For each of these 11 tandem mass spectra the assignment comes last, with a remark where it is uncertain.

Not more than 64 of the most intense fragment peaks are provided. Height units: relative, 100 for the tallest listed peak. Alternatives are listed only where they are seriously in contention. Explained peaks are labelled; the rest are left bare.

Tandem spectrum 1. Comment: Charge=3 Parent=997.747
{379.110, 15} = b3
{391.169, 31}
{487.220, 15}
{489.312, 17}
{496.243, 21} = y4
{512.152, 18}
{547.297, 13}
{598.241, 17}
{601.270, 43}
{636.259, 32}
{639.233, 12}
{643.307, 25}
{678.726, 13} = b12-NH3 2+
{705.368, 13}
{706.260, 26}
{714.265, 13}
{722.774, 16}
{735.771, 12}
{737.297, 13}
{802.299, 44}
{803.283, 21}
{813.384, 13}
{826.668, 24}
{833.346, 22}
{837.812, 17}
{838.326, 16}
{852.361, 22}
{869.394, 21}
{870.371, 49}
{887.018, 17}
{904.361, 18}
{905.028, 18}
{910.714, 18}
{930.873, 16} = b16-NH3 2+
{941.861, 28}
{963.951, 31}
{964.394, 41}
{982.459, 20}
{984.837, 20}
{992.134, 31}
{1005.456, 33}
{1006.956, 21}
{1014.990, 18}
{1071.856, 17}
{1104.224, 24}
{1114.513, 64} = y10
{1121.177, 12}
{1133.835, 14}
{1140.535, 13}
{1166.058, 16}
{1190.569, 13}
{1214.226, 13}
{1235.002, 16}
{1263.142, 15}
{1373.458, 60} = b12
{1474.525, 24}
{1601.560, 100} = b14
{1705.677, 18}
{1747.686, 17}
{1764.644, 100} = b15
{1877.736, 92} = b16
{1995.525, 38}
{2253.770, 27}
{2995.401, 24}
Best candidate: MSC(+57.02)MDNKDGSC(+57.02)SVEYIPYEAGTYSLN
How sure: 60%

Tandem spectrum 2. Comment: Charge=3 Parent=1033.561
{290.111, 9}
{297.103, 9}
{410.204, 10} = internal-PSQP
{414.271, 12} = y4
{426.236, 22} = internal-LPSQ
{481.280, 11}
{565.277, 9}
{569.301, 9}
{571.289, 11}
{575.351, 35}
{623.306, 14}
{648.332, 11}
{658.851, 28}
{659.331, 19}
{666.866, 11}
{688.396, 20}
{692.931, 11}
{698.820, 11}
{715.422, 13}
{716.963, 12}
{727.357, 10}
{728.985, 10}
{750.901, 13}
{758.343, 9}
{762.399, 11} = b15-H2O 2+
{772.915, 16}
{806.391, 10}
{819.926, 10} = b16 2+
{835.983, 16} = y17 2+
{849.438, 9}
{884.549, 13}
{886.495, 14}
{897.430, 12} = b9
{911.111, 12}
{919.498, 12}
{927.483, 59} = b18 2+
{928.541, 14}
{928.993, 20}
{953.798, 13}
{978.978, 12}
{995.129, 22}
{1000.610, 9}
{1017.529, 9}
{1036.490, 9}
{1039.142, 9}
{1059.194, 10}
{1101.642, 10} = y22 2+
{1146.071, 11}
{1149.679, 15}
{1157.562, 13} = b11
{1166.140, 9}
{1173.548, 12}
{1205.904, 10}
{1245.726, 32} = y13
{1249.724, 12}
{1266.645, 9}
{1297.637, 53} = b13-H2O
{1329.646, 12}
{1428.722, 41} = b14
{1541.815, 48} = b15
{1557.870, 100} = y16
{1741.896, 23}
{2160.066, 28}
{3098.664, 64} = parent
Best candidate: FGHSQTPAAFLSALLPSQPPPAAVN(+0.98)ALGLPK
How sure: 50%

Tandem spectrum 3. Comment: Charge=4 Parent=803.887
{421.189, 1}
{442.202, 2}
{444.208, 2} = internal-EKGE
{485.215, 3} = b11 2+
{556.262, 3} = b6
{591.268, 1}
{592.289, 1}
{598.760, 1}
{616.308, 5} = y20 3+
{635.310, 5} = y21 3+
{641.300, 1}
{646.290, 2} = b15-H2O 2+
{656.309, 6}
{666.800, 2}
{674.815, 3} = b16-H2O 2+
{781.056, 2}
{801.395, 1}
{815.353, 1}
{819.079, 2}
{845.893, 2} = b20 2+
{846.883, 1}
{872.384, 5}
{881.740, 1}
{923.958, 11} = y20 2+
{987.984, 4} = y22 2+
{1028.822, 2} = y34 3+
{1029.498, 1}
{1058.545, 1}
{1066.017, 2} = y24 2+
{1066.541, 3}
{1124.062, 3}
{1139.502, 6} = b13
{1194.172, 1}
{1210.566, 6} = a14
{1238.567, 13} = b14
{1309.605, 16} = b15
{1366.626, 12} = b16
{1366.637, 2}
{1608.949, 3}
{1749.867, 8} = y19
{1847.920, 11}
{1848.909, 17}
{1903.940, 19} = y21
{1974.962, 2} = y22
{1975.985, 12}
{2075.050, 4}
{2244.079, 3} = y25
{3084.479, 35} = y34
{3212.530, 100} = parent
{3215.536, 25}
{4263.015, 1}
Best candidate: GAP(+15.99)GEKGEGGP(+15.99)P(+15.99)GVAGPP(+15.99)GGSGP(+15.99)AGPP(+15.99)GPQGVKGER
How sure: 10%
Lower-ranked matches: GAP(+15.99)GEKGEGGP(+15.99)P(+15.99)GVAGPP(+15.99)GGSGPAGP(+15.99)P(+15.99)GPQGVKGER - 10%; GAP(+15.99)GEKGEGGP(+15.99)P(+15.99)GVAGPP(+15.99)GGSGPAGPP(+15.99)GP(+15.99)QGVKGER - 10%
The site of the modification is ambiguous.

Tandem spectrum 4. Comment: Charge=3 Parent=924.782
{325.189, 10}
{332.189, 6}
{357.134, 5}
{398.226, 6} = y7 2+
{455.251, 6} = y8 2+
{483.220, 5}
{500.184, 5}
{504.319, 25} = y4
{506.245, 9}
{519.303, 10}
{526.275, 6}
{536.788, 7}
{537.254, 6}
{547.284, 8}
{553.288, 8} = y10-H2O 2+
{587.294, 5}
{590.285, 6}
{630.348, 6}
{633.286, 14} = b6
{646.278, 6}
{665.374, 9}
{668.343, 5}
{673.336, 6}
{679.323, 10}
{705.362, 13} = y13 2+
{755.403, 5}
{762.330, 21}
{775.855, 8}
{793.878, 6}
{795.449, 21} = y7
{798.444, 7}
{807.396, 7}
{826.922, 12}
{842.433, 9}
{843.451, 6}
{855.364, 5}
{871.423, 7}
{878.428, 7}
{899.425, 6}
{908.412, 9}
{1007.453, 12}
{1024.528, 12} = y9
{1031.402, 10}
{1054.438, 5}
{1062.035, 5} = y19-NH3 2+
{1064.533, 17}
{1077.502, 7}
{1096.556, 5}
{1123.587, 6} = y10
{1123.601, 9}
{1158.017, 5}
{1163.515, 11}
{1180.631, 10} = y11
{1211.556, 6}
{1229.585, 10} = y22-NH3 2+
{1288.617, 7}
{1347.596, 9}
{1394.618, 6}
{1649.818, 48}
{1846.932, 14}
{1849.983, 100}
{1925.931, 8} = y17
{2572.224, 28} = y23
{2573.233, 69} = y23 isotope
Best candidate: VTPN(+0.98)GYTLDQC(+57.02)IQTGVDNPGHPFIK
How sure: 85%
Elemental formula: C122H186N32O40S
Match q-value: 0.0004

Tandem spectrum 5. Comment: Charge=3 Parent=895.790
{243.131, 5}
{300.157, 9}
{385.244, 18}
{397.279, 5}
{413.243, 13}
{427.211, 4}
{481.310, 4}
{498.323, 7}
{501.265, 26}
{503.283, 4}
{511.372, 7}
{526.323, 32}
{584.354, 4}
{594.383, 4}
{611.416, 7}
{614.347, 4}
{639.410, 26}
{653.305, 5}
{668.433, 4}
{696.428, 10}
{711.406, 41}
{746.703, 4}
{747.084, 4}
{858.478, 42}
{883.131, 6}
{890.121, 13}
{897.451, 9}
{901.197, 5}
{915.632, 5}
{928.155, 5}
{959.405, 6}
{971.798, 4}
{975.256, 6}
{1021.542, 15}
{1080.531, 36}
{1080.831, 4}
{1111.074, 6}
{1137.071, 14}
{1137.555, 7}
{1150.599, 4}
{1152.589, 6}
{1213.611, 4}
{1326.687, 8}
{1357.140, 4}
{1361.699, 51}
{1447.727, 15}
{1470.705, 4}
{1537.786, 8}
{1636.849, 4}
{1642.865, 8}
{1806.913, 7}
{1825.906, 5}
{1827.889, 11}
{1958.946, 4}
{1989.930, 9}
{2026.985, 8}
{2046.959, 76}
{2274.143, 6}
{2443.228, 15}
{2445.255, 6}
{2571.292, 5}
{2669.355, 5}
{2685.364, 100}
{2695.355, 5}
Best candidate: unknown

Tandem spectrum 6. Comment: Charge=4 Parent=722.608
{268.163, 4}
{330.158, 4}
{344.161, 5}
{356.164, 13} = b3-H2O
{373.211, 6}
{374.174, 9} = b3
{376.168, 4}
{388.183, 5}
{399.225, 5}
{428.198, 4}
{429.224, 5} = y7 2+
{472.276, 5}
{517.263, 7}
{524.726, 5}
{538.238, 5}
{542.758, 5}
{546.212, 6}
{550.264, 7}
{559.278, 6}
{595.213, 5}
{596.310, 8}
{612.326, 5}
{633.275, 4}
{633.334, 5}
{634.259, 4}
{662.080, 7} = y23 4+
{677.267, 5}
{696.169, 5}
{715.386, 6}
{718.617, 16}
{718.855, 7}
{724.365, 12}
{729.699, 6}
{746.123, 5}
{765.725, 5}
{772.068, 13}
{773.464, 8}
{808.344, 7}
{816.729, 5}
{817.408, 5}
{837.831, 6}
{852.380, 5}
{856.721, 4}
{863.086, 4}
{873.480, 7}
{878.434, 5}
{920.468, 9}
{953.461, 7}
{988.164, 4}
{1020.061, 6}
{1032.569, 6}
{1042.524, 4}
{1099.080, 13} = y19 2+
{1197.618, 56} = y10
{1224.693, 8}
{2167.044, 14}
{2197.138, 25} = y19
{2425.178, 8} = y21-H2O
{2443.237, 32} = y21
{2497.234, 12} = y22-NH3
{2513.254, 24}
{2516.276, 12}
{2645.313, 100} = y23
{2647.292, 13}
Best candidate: EIMAMN(+0.98)GNRPIPHIDPSRPMTPQQR
How sure: 35%

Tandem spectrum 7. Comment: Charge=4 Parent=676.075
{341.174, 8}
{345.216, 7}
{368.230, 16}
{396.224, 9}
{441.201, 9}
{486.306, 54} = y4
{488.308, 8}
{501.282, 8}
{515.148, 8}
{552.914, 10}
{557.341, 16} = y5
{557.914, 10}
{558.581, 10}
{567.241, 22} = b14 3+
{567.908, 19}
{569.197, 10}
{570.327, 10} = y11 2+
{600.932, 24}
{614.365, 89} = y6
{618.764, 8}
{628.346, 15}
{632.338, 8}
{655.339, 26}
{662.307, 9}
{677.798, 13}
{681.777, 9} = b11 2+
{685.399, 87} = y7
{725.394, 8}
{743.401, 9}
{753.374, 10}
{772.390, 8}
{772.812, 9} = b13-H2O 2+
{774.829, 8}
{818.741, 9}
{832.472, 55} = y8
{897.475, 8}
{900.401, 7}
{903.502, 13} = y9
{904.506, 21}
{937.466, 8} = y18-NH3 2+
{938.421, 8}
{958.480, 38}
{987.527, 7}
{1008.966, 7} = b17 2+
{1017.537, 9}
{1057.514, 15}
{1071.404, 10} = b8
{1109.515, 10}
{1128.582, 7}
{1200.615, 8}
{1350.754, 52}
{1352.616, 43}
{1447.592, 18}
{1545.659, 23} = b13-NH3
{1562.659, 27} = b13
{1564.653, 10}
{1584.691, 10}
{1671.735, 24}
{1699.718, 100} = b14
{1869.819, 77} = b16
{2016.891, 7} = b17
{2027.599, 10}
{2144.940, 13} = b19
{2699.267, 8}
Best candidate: C(+119.00)TYRPAMEGPHTVHVAFAGAPITR
How sure: 35%

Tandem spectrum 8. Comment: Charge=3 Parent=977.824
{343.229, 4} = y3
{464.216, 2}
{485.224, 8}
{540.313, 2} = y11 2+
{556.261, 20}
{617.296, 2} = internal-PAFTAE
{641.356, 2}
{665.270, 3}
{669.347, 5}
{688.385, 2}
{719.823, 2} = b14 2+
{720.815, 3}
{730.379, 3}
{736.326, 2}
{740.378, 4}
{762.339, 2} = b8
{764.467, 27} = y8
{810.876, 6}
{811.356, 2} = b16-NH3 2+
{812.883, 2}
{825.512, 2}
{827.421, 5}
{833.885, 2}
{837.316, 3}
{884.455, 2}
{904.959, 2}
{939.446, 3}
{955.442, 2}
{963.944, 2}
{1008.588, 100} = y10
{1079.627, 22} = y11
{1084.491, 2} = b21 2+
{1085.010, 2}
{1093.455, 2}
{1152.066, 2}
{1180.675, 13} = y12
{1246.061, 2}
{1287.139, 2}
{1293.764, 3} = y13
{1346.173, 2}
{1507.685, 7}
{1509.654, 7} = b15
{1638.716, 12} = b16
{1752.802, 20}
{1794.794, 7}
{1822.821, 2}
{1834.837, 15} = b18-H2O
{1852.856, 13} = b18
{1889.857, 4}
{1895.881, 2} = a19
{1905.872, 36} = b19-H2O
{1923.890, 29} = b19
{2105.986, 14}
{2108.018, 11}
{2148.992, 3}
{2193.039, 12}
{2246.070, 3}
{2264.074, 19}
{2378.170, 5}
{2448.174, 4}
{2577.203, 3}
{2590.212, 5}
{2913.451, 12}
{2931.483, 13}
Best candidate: GKN(+0.98)GGP(+15.99)AYEMPAFTAELTAPFPPVGAPVK
How sure: 55%
Lower-ranked matches: GKN(+0.98)GGPAYEM(+15.99)PAFTAELTAPFPPVGAPVK - 25%
The site of the modification is ambiguous.

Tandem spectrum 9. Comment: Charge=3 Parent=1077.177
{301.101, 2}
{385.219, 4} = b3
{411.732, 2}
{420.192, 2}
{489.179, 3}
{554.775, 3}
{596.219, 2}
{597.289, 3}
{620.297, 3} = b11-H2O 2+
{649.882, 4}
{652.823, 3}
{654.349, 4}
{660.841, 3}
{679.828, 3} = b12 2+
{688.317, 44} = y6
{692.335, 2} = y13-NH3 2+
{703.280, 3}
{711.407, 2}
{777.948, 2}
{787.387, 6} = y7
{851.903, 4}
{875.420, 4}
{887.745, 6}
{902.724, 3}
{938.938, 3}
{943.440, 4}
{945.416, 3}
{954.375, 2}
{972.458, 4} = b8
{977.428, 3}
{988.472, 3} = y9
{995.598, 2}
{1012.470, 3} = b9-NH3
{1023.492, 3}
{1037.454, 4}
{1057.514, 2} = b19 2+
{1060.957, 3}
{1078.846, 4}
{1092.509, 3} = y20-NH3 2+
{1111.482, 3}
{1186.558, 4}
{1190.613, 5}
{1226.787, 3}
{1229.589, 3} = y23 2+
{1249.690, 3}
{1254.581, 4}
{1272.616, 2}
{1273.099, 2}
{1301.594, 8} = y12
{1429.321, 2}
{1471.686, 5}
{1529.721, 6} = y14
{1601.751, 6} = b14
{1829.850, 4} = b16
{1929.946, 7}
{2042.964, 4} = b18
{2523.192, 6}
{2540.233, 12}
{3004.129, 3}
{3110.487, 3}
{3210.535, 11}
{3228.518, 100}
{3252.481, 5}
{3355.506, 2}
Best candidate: QKQEEESLGQ(+0.98)VTDQVEVNAQNSVPDEEAK
How sure: 70%
Lower-ranked matches: QKQEEESLGQVTDQ(+0.98)VEVNAQNSVPDEEAK - 10%
The site of the modification is ambiguous.

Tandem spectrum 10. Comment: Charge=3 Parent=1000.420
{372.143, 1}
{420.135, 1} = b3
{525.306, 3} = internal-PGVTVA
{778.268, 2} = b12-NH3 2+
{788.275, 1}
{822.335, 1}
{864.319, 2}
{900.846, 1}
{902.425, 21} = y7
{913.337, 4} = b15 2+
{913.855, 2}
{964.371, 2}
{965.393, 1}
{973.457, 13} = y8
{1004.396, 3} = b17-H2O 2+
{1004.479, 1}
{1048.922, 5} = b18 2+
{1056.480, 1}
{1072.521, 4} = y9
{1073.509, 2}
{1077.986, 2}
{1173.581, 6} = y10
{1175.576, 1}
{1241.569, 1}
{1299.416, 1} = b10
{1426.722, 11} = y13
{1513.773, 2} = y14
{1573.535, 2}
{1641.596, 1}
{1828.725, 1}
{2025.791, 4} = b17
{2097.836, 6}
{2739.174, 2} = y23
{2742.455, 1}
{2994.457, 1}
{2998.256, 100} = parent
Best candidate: MQC(+57.02)C(+57.02)C(+57.02)DAGRC(+57.02)WSPGVTVAPEMC(+57.02)PIR with an M+1 precursor
How sure: 90%
Elemental formula: C120H192N38O38S7
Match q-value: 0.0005

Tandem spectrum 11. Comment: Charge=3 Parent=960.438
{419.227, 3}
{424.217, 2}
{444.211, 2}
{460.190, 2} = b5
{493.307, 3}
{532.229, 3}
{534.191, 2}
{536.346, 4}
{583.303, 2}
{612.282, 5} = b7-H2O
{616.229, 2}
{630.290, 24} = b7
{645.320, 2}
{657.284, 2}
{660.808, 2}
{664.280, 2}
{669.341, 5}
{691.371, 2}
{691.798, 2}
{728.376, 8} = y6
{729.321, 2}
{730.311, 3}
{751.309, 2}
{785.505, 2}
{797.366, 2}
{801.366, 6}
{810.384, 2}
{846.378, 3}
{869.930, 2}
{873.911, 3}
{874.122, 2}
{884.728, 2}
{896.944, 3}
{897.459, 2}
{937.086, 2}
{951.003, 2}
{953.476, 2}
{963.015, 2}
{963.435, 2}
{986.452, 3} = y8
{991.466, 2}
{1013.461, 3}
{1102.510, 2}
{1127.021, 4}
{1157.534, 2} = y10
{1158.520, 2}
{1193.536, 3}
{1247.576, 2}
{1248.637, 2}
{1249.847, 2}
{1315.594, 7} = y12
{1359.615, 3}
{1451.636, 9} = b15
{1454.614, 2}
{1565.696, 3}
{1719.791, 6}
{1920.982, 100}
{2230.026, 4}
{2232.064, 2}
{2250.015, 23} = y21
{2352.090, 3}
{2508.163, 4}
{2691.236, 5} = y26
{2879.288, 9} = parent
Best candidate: MGPSSAVPGDSMQLAITGGNEEGFFTTR + a sodium ion in place of a proton (+21.982 Da) (site open)
How sure: 40%

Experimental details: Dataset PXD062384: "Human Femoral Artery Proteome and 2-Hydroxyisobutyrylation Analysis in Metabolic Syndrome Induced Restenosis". Species sampled: Homo sapiens. Proteolysis was carried out with trypsin. Instrument used: timsTOF Pro. Peaks come from MaxQuant's processed lists, in which most multiply charged fragments are given as 1+.